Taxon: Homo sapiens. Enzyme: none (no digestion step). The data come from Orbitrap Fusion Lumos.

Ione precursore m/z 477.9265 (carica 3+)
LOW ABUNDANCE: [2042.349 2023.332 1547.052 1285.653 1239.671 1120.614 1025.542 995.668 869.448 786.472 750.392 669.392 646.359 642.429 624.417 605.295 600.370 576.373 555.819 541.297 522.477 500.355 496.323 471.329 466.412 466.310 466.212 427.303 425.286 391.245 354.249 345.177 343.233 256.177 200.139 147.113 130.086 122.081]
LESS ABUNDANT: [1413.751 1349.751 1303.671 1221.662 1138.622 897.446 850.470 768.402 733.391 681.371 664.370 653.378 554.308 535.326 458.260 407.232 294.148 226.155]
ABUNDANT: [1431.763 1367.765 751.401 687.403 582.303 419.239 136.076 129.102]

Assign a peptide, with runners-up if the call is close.
RVYYVSEKIM[Oxidation]K
Confidence: very strong, 99%

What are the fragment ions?
129.10 y1-H2O+; 130.09 y1-NH3+; 136.08 imm(Y); 147.11 y1+; 256.18 b2+; 294.15 y2+; 343.23 y3-CH4SO+; 345.18 int(SEK); 391.25 a3+; 407.23 y3+; 419.24 b3+; 458.26 int(SEKI); 471.33 y4-CH4SO+; 535.33 y4+; 554.31 a4+; 582.30 b4+; 600.37 y5-CH4SO+; 646.36 y5-H2O+; 653.38 a5+; 664.37 y5+; 681.37 b5+; 687.40 y6-CH4SO+; 733.39 y6-H2O+; 750.39 b6-H2O+; 751.40 y6+; 768.40 b6+; 786.47 y7-CH4SO+; 850.47 y7+; 869.45 a7+; 897.45 b7+; 1025.54 b8+; 1120.61 b9-H2O+; 1138.62 b9+; 1221.66 b10-CH4SO+; 1285.65 b10+; 1431.76 parent+

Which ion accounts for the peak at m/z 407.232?
Peak m/z 407.232 -> y3+: the last 3 residues (IMK), charge 1+.

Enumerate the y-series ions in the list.
y1, y2, y3, y4, y5, y6 and y7.